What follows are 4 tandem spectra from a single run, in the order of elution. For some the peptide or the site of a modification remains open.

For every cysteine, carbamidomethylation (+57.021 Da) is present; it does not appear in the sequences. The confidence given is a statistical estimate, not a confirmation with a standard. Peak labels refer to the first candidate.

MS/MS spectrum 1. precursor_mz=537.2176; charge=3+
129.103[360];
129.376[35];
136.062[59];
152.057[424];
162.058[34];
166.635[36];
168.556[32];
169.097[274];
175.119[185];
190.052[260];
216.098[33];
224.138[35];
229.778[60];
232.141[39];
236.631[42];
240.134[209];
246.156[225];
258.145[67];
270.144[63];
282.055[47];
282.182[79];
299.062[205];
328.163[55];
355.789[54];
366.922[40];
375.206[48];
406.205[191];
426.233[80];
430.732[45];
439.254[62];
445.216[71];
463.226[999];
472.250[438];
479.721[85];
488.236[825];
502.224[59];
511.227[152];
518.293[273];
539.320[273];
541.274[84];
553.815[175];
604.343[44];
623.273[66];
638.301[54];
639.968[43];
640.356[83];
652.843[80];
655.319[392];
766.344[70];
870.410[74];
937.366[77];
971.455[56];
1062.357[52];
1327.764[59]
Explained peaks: y1 (175.119), y2 (232.141), y4 (406.205), y5 (463.226), b5 (623.273), y5-H2O (445.216)
Leading candidate: KYESDEDS(ph)LGSSGR
Conf.: favoured
Other possibilities: KY(ph)ESDEDSLGSSGR, outside chance
Positional isomers that this scan does not fully resolve.

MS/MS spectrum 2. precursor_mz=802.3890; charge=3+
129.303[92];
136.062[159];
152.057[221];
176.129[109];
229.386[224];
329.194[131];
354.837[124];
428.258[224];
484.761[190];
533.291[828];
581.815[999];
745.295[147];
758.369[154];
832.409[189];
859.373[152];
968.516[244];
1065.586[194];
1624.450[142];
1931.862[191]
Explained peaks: y3 (329.194), y4 (428.258), y7 (758.369), y9 (968.516), y9^2 (484.761), y10 (1065.586), y10^2 (533.291), y11^2 (581.815)
Leading candidate: GDGVT(ph)PPAGTAAPAPPPLSQDVPGR
Conf.: favoured
Other possibilities: GDGVTPPAGT(ph)AAPAPPPLSQDVPGR, outside chance
Positional isomers that this scan does not fully resolve.

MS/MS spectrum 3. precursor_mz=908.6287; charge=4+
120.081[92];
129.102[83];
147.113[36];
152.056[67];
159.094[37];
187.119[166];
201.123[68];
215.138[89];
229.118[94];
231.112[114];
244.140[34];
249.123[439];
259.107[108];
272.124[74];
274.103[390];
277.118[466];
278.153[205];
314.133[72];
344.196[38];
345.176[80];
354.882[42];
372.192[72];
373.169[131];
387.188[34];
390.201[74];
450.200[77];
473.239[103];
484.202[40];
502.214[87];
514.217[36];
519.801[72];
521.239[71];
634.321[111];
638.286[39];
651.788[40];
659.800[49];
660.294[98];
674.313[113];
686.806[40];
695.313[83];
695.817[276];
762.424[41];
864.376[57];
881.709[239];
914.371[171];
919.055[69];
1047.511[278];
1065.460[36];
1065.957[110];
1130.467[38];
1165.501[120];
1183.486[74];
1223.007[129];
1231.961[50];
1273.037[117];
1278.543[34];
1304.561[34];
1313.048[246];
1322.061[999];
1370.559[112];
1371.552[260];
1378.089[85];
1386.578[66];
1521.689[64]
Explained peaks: y1 (147.113), y2 (278.153), y4 (450.200), y5 (521.239), y6 (634.321), y7 (762.424), y23^3 (914.371), b2 (277.118), b3 (390.201), y1-H2O (129.102), y15-H3PO4^2 (864.376), y18-H3PO4^2 (1065.460), y20-H3PO4^2 (1165.501), y21-H3PO4^2 (1223.007), b2-H2O (259.107), b3-H2O (372.192), b4-H2O (473.239), a2 (249.123), internal VE-CO (201.123), internal IT (215.138), internal VE (229.118), internal GDV (272.124), internal TGD (274.103), internal PTD (314.133), internal TGDV (373.169), internal EEK (387.188), internal PTDAE (514.217), immonium F (120.081), immonium W (159.094)
Leading candidate: EFITGDVEPTDAESEWHS(ph)ENEEEEKLAGDMK
Conf.: favoured
Other possibilities: EFITGDVEPTDAES(ph)EWHSENEEEEKLAGDMK, outside chance
Positional isomers that this scan does not fully resolve.

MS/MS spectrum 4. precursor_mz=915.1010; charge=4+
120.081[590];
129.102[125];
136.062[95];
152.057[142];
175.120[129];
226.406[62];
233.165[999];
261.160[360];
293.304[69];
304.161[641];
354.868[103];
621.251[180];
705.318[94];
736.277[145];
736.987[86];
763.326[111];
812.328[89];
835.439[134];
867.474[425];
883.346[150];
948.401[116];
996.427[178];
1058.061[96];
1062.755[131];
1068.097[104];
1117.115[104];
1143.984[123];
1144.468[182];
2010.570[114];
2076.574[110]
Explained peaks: y1 (175.120), y2 (304.161), y5 (621.251), y6 (736.277), y7 (883.346), y8 (996.427), b2 (261.160), y12-H3PO4^2 (705.318), y19-H3PO4^2 (1143.984), a2 (233.165), immonium F (120.081)
Leading candidate: LFEDDDS(ph)NEKLFDEEEDSS(ph)EKLFDDSDER
Conf.: uncertain
Other possibilities: LFEDDDS(ph)NEKLFDEEEDS(ph)SEKLFDDSDER, uncertain
Positional isomers that this scan does not fully resolve.

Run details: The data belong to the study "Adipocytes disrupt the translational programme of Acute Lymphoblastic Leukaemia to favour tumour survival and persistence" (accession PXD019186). The sample was sourced from Homo sapiens. The study asks how bone marrow adipocytes change the signalling of acute lymphoblastic leukaemia cells. Nalm-6 cells were co-cultured with 3T3-L1 adipocytes or pre-adipocytes for 24 or 72 h, then profiled by label-free phosphoproteomics. There were two biological replicates per condition, each injected twice. Sample details: strain: Nalm-6; material: leukaemia cells isolated from co-culture; health: acute lymphoblastic leukaemia; medium: RPMI 1640 with 10% FBS; extract: phosphopeptides (TiO2 enrichment). The digesting enzyme was trypsin. Analysis was carried out on Q Exactive.